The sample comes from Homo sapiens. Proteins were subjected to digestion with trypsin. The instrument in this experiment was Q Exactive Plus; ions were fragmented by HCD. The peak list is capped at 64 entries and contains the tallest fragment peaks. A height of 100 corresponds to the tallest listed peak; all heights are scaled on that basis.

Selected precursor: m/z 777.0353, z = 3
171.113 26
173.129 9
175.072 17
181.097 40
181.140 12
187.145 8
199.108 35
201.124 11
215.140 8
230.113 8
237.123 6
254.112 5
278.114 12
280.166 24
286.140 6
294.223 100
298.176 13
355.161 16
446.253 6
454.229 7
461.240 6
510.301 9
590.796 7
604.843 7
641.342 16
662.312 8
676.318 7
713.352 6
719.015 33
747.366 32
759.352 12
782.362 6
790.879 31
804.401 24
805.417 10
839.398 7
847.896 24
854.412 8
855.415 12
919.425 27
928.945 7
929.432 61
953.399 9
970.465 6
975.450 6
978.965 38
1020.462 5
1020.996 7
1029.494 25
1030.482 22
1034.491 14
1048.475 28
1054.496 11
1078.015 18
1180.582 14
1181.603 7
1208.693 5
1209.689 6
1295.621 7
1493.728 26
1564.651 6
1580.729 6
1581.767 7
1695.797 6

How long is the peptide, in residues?
Peptide length = 20 residues.

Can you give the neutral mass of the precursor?
2328.084 Da. Working: subtract the proton mass 1.00728 from the m/z, then multiply by 3.

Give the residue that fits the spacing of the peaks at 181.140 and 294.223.
The spacing of 113.083 matches leucine or isoleucine (L/I), whose residue mass is 113.084.

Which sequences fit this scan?
SSPTVYNSPTDK[Label:2H(4)]EDYMTDLR[Label:13C(6)]
Match probability: 0.99
Other possibilities: none

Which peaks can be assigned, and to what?
* 294.223 = y2+
* 929.432 = y15++
* 181.097 = int PT-H2O
* 978.965 = y16++
* 199.108 = int PT
* 719.015 = y18+++
* 747.366 = y12++
* 790.879 = y13++
* 1048.475 = y8+
* 919.425 = y7+
* 171.113 = int PT-CO
* 1493.728 = y12+
* 1029.494 = y17++
* 847.896 = y14++
* 804.401 = y6+
* 280.166 = int PTV-H2O
* 1078.015 = y18++
* 175.072 = b2+
* 355.161 = b4-H2O+
* 641.342 = y5+
* 1180.582 = y9+
* 1034.491 = b10+
* 298.176 = int PTV
* 181.140 = y1+
* 278.114 = int YN
* 201.124 = int TV
* 510.301 = y4+
* 173.129 = int TV-CO
* 662.312 = int PTVYNS
* 839.398 = y14-NH3++
* 590.796 = y9++
* 454.229 = b5-H2O+
* 1295.621 = y10+
* 1020.996 = y17-NH3++
* 970.465 = y16-NH3++
* 446.253 = int PTDK[Label:2H(4)]
* 782.362 = y13-NH3++
* 286.140 = int SPT
* 1580.729 = y13+
* 461.240 = int PTVY
* 254.112 = b3-H2O+